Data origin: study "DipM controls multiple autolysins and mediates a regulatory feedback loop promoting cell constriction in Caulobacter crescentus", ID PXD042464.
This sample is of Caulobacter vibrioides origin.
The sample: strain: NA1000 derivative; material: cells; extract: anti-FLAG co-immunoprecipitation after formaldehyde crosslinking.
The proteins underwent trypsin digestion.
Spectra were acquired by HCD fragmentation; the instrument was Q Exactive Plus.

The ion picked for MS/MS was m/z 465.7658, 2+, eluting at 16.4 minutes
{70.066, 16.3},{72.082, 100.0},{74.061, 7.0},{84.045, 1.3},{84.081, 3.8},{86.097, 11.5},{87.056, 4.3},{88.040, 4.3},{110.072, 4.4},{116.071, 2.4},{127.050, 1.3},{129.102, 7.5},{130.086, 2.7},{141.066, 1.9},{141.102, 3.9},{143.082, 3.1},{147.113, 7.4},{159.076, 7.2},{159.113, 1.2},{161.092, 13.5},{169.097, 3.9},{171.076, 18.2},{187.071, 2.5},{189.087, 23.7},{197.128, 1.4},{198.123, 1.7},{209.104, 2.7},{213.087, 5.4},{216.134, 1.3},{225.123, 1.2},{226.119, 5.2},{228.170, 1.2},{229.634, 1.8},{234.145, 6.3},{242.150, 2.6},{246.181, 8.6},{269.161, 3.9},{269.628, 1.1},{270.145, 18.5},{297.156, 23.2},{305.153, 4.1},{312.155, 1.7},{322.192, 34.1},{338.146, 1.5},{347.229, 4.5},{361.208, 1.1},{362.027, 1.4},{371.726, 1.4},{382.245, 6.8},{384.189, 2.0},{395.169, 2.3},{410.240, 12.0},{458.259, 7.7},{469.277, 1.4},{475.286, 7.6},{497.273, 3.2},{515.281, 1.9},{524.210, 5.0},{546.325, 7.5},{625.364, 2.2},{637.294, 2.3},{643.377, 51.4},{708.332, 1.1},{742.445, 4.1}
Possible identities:
  TSVPAGAISK [99%]
Modified residues: none | Chemical formula: C40H71N11O14 | Calculated monoisotopic mass: 929.5182 Da | Precursor error: -1.2 ppm | Share of listed intensity explained: 82% | Bond coverage: 7 of 9 | Protein: 2-isopropylmalate synthase (leuA, B8H607) | Location: 2-11 | Protein's organism: Caulobacter vibrioides | Measured neutral mass: 929.517 Da | Stretches of unproven order: T1-S2, G6-A7
Ion assignments: 70.07 is immonium P | 72.08 is immonium V | 74.06 is a1+ | 84.08 is immonium K-NH3 | 86.10 is immonium L/I | 129.10 is y1-H2O+ | 130.09 is y1-NH3+ | 141.10 is internal-PA-CO | 147.11 is y1+ | 161.09 is a2+ | 169.10 is internal-PA | 171.08 is b2-H2O+ | 189.09 is b2+ | 197.13 is internal-VP | 216.13 is y2-H2O+ | 226.12 is internal-PAG | 229.63 is y5-NH3++ | 234.15 is y2+ | 242.15 is internal-GAI | 270.15 is b3-H2O+ | 297.16 is internal-PAGA | 322.19 is y7++ | 347.23 is y3+ | 371.73 is y8++ | 410.24 is internal-PAGAI | 458.26 is y5-NH3+ | 475.29 is y5+ | 497.27 is internal-PAGAIS | 546.33 is y6+ | 625.36 is y7-H2O+ | 643.38 is y7+ | 742.45 is y8+